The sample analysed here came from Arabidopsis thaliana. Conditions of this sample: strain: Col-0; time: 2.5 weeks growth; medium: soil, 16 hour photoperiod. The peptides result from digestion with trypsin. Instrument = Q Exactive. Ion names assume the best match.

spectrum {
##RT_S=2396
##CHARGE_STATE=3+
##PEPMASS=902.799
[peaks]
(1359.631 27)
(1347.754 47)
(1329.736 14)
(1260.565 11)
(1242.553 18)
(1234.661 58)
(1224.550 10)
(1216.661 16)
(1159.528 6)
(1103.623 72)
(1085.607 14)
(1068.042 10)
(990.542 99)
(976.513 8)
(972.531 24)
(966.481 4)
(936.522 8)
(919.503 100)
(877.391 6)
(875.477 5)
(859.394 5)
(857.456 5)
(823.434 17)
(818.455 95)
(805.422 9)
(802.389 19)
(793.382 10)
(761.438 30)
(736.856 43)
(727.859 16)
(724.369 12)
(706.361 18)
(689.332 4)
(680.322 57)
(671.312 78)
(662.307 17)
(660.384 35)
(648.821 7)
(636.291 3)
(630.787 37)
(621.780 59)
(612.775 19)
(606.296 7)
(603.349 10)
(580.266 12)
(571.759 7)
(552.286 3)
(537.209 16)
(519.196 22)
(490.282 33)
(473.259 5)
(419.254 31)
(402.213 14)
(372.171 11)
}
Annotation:
  402.21 y3-NH3
  473.26 y4-NH3
  490.28 y4
  519.20 b4-H2O
  537.21 b4
  571.76 b10-NH3²⁺
  580.27 b10²⁺
  621.78 b11-H2O²⁺
  630.79 b11²⁺
  660.38 y6
  671.31 b12-H2O²⁺
  680.32 b12²⁺
  727.86 b13-H2O²⁺
  736.86 b13²⁺
  761.44 y7
  793.38 b14-H2O²⁺
  802.39 b14²⁺
  818.46 y8
  877.39 b7
  919.50 y9
  972.53 y10-H2O
  990.54 y10
  1085.61 y21²⁺
  1103.62 y11
  1159.53 b10
  1216.66 y12-H2O
  1234.66 y12
  1242.55 b11-H2O
  1260.57 b11
  1329.74 y13-H2O
  1347.75 y13
  1359.63 b12
Possible sequences:
1. EM(ox)LM(ox)PKDPNATVIMLATGTGIAPFR, almost certain
Mods: oxidation on M2 and oxidation on M4
Elemental formula: C118H196N30O36S3
Calculated monoisotopic mass: 2705.3591 Da
Share of listed intensity explained: 83%
Observed mass: 2705.375 Da